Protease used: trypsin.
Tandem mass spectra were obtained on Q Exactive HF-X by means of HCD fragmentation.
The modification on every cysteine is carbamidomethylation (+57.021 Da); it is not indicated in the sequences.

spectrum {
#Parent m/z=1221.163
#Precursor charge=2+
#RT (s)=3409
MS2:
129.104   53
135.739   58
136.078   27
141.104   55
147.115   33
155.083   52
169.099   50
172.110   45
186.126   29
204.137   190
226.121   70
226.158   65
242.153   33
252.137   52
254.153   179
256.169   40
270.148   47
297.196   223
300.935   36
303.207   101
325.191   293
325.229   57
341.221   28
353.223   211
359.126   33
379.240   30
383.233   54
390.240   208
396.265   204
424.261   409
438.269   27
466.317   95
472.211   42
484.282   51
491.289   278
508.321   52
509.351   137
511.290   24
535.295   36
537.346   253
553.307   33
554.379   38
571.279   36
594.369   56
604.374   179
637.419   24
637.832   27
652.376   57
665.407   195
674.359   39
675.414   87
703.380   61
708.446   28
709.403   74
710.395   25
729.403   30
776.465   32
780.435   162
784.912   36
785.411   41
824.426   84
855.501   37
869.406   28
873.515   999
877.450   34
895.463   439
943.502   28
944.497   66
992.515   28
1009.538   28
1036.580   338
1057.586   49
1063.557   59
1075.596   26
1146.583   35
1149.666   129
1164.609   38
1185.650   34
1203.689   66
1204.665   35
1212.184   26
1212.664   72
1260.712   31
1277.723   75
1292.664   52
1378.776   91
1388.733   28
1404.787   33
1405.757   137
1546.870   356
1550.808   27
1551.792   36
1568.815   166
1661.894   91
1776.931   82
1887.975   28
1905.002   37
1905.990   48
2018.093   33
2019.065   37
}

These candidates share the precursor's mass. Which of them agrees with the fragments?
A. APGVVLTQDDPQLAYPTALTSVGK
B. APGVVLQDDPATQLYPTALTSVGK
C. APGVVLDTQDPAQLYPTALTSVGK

Option B. Looking at matched b and y ions, we get 19 for A, 32 for B and 25 for C.

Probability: 99%
Interpreted peaks: y1 at 147.115; y2 at 204.137; y3 at 303.207; y4 at 390.240; y5 at 491.289; y6 at 604.374; y7 at 675.414; y8 at 776.465; y9 at 873.515; y10 at 1036.580; y11 at 1149.666; y12 at 1277.723; y13 at 1378.776; y15 at 1546.870; y16 at 1661.894; y17 at 1776.931; y19²⁺ at 1009.538; y23²⁺ at 1185.650; b2 at 169.099; b3 at 226.121; b4 at 325.191; b5 at 424.261; b6 at 537.346; b7 at 665.407; b8 at 780.435; b9 at 895.463; b10 at 992.515; b11 at 1063.557; b12 at 1164.609; b13 at 1292.664; b14 at 1405.757; b15 at 1568.815; y1-H2O at 129.104; y2-H2O at 186.126; y9-H2O at 855.501; b9-H2O at 877.450; b14-NH3 at 1388.733; b15-H2O at 1550.808; b15-NH3 at 1551.792; a2 at 141.104; a4 at 297.196; a5 at 396.265; a6 at 509.351; PG internal at 155.083; LQ internal at 242.153; PAT-H2O internal at 252.137; PGV internal at 254.153; GVV internal at 256.169; PAT internal at 270.148; VLQ internal at 341.221; PGVV internal at 353.223; QDD internal at 359.126; PTAL internal at 383.233; LQDD internal at 472.211; PTALT internal at 484.282; PGVVLQ internal at 594.369; PATQLY internal at 674.359; immonium Y at 136.078